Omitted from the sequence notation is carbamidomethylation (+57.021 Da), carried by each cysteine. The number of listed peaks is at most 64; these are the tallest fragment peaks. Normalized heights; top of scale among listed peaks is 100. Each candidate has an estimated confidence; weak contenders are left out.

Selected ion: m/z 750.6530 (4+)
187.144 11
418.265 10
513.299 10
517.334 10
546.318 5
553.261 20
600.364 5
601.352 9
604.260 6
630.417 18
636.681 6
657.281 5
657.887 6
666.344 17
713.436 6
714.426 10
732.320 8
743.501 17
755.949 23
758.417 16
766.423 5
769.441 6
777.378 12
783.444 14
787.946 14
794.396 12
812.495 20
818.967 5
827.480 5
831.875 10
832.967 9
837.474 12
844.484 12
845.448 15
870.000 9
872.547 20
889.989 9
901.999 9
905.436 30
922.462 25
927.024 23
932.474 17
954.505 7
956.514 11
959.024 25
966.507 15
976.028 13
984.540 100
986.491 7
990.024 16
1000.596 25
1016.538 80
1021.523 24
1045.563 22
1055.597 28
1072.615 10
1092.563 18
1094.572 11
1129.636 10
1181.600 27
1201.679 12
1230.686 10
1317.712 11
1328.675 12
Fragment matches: 553.261 is y5 | 666.344 is y6 +I | 794.396 is y7 +Q | 922.462 is y8 +Q | 1021.523 is y9 +V | 1092.563 is y10 +A | 600.364 is b5 | 713.436 is b6 +L | 827.480 is b7 +N | 956.514 is b8 +E | 1055.597 is b9 +V | 783.444 is b14++ | 832.967 is b15++ +V | 889.989 is b16++ +N | 954.505 is b17++ +E | 636.681 is b17+++ | 990.024 is b18++ +A | 777.378 is y7-NH3 | 905.436 is y8-NH3 | 1094.572 is b20-H2O++
Candidates, best first:
* HVLLHLNEVKPEGVVNEAVQQIGYADK: 99%
Modifications: none | Chemical formula: C134H215N37O41 | Monoisotopic mass: 2998.5876 Da | Bond coverage: 14 of 26 | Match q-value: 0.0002 | Order taken from the database: H1-H5, K10-V14, G23-K27

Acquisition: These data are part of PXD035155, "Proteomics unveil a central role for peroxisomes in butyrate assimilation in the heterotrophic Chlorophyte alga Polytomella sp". The analysed material came from Polytomella sp. SAG 198.80. Peptides were generated by digestion with trypsin. Run on Q Exactive HF.